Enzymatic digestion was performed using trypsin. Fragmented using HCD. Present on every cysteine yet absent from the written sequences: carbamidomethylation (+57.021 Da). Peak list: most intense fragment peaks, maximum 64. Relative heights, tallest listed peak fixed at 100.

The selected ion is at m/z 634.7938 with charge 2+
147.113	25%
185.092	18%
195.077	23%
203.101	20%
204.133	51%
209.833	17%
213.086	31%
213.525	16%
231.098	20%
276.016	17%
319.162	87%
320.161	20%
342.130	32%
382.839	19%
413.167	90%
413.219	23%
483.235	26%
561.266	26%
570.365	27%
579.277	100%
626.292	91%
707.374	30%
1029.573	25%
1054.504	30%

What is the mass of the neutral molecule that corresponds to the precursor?
Subtract 1.00728 from the m/z and multiply the result by 2: 1267.573 Da.

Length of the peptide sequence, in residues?
11 residues long.

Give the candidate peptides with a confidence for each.
ETEAMKPYN[+0.9840]GK
Estimated confidence: 98%

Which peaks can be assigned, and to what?
147.113 is y1, 204.133 is y2, 319.162 is y3, 579.277 is y5, 707.374 is y6, 231.098 is b2, 561.266 is y10-H2O(2+), 213.086 is b2-H2O, 342.130 is b3-H2O, 413.167 is b4-H2O, 203.101 is a2

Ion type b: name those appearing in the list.
b2.

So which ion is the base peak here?
The annotation at m/z 579.277 is y5, which stands for the last 5 residues (PYNGK), charge 1+.

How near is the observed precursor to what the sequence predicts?
The expected m/z is 634.7950, making the error -1.9 ppm.

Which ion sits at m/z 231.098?
The ion at m/z 231.098 is b2, corresponding to the first 2 residues (ET), charge 1+.